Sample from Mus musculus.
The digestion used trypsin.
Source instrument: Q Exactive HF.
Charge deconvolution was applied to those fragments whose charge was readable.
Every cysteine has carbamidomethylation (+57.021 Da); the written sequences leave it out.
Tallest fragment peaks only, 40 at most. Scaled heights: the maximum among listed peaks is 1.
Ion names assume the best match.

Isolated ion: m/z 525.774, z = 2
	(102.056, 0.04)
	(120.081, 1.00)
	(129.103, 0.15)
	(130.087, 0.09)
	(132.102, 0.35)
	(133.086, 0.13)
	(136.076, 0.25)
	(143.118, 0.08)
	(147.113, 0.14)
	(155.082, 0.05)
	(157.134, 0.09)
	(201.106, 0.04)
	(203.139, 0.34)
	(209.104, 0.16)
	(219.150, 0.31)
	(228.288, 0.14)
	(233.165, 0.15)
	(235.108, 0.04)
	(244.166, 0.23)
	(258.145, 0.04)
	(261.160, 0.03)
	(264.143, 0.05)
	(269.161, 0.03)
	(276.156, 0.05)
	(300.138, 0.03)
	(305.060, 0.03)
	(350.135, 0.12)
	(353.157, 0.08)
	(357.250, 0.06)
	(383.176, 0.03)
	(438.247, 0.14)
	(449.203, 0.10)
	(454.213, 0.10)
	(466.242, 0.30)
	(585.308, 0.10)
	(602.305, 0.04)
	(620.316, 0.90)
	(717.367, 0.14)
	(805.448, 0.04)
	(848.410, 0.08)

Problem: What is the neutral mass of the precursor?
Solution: 1049.533 Da, from (m/z − 1.00728) × 2.

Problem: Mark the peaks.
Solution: {"132.102": "y1 +L", "203.139": "y2 +A", "585.308": "y6", "209.104": "b2 +AH", "353.157": "b4 +SG", "466.242": "b5 +L", "620.316": "b7 +PG", "717.367": "b8 +P", "848.410": "b9 +M", "602.305": "b7-H2O", "438.247": "a5", "258.145": "internal SGL", "300.138": "internal PMA", "383.176": "internal PGPM", "454.213": "internal PGPMA"}

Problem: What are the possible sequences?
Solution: AHSGLPGPMAL
Confidence in the match: firm

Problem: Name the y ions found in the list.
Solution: y1, y2 and y6.

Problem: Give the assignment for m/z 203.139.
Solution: You are looking at y2 at m/z 203.139, which corresponds to the last 2 residues (AL), charge 1+.

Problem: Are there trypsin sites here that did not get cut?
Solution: No, none.